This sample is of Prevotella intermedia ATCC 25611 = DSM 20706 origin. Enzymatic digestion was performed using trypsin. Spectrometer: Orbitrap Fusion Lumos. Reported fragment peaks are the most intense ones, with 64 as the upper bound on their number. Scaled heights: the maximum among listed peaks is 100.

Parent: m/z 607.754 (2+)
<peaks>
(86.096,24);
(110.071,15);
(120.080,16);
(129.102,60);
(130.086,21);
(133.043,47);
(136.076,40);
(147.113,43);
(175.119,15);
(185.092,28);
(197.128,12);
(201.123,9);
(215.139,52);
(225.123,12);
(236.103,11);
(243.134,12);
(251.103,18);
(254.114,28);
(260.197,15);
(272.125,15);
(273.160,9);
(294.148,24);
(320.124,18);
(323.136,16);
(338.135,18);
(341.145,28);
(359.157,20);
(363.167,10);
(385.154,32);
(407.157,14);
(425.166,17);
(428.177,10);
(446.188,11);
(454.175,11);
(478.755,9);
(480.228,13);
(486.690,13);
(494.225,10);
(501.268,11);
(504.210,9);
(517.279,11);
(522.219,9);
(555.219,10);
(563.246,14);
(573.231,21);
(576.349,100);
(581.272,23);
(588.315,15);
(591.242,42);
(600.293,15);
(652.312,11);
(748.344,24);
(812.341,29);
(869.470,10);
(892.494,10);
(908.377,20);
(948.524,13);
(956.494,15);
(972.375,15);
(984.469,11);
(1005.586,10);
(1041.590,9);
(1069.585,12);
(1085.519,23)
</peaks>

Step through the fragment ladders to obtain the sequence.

From precursor m/z 607.754 and charge 2+, the neutral mass comes to 1213.493 Da.

y ladder, read from the C-terminal end, beginning with water plus a proton (19.018):
y1 147.113: +128.095 = K
y2 294.148: +147.035 = M(+15.99)
y3 480.228: +186.080 = W
y4 581.272: +101.044 = T
y5 652.312: +71.040 = A
y6 812.341: +160.029 = C(+57.02)
y7 972.375: +160.034 = C(+57.02)
Last y ion to whole peptide (MH+): 242.13 = a gap that may be E + L/I, or K + N (this step gives no order)

The steps fix (242.13 Da)C[+57.0215]C[+57.0215]ATWM[+15.9949]K, where a mass stands for residues that they leave open.

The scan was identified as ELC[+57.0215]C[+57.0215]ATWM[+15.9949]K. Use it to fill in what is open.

242.13 Da is EL, whose residues add up to 242.127.
Its calculated mass is 1213.493 Da, and the precursor gives 1213.493.

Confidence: almost certain, 99%
Peak labels:
- 129.102: y1-H2O
- 215.139: a2
- 133.043: imm(C(cam))
- 147.113: y1
- 385.154: b3-H2O
- 812.341: y6
- 748.344: y6-CH4SO
- 86.096: imm(L/I)
- 294.148: y2
- 581.272: y4
- 130.086: y1-NH3
- 908.377: y7-CH4SO
- 972.375: y7
- 588.315: y5-CH4SO
- 486.690: y7^2
- 480.228: y3
- 243.134: b2
- 225.123: b2-H2O
- 652.312: y5
- 517.279: y4-CH4SO